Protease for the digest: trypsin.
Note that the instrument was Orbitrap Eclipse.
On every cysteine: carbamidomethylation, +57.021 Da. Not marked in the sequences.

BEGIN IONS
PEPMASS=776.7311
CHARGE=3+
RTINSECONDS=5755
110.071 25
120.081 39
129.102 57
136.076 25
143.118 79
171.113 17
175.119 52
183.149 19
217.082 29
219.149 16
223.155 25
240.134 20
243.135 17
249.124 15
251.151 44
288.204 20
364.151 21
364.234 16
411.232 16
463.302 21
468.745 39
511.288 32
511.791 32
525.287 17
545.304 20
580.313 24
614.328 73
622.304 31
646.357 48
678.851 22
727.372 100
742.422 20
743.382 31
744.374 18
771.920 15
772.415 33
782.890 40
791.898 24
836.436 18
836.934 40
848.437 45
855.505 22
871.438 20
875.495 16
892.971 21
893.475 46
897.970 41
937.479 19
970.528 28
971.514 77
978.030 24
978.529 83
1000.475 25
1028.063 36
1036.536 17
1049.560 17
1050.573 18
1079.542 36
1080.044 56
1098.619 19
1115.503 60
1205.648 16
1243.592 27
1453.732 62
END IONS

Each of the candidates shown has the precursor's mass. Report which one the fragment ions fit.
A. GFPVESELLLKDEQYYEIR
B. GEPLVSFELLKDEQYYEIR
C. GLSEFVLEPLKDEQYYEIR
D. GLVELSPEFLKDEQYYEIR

Chosen: C (GLSEFVLEPLKDEQYYEIR).

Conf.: firm, 99%
Matched peaks:
  120.081 Imm-F
  136.076 Imm-Y
  143.118 a2
  171.113 b2
  175.119 y1
  217.082 internal-SE
  240.134 b3-H2O
  243.135 internal-LE
  288.204 y2
  364.151 internal-SEF
  580.313 y4
  622.304 y9²⁺
  678.851 y10²⁺
  727.372 y11²⁺
  743.382 y5
  782.890 y12-H2O²⁺
  791.898 y12²⁺
  848.437 y13²⁺
  871.438 y6
  897.970 y14²⁺
  971.514 y15²⁺
  1000.475 y7
  1079.542 y17²⁺
  1080.044 y17²⁺ 13C
  1115.503 y8
  1243.592 y9
  1453.732 y11